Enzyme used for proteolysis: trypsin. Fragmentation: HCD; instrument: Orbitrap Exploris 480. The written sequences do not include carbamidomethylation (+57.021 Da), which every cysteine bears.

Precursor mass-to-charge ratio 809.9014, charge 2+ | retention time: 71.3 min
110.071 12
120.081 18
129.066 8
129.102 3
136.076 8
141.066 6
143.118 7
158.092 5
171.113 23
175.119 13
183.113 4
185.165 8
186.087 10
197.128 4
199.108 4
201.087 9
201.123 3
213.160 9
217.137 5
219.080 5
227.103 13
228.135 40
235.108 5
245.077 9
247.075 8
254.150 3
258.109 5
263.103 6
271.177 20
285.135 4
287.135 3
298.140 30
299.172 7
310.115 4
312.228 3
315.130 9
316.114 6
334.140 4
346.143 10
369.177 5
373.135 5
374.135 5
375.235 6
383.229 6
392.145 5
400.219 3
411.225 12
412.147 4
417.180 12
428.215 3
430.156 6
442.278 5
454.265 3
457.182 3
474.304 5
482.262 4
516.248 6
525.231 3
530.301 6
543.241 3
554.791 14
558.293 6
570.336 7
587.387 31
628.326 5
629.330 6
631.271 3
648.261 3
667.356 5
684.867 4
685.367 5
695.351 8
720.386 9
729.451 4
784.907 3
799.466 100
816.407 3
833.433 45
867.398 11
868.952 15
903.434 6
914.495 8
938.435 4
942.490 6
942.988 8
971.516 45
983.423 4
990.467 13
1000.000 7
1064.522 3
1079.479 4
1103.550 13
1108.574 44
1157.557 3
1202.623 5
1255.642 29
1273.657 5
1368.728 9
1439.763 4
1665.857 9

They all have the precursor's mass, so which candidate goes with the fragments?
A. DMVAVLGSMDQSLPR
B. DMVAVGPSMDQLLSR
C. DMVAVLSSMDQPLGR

DMVAVLSSMDQPLGR, option C.

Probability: 99%
Peaks accounted for: 158.09 = y1-NH3; 175.12 = y1; 219.08 = a2; 247.08 = b2; 346.14 = b3; 417.18 = b4; 442.28 = y4; 516.25 = b5; 570.34 = y5; 628.33 = y12-H2O++; 629.33 = b6; 667.36 = y6-H2O; 685.37 = y6; 816.41 = y7; 903.43 = y8; 990.47 = y9; 1103.55 = y10; 1202.62 = y11; 1255.64 = y12-H2O; 1273.66 = y12